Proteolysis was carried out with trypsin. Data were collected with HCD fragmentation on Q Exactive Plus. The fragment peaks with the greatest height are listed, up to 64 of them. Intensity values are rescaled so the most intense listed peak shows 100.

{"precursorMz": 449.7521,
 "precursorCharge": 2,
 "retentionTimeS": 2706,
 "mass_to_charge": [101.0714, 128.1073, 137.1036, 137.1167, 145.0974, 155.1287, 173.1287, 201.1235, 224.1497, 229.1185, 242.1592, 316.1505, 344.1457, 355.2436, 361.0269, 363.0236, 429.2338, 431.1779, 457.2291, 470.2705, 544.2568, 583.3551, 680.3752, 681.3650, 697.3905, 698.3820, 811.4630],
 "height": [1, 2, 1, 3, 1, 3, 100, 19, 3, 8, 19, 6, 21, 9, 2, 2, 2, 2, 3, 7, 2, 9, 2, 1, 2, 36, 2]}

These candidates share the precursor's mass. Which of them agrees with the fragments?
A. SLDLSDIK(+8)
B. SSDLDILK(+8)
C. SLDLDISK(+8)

It is C, SLDLDISK(+8).

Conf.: almost certain, 99%
Identified fragments: 155.1287 [y1 +K(+8)] | 242.1592 [y2 +S] | 355.2436 [y3 +I] | 470.2705 [y4 +D] | 583.3551 [y5 +L] | 698.3820 [y6 +D] | 811.4630 [y7 +L] | 201.1235 [b2 +SL] | 316.1505 [b3 +D] | 429.2338 [b4 +L] | 544.2568 [b5 +D] | 137.1167 [y1-H2O] | 224.1497 [y2-H2O] | 680.3752 [y6-H2O] | 173.1287 [a2] | 229.1185 [internal-LD] | 344.1457 [internal-DLD] | 457.2291 [internal-LDLD]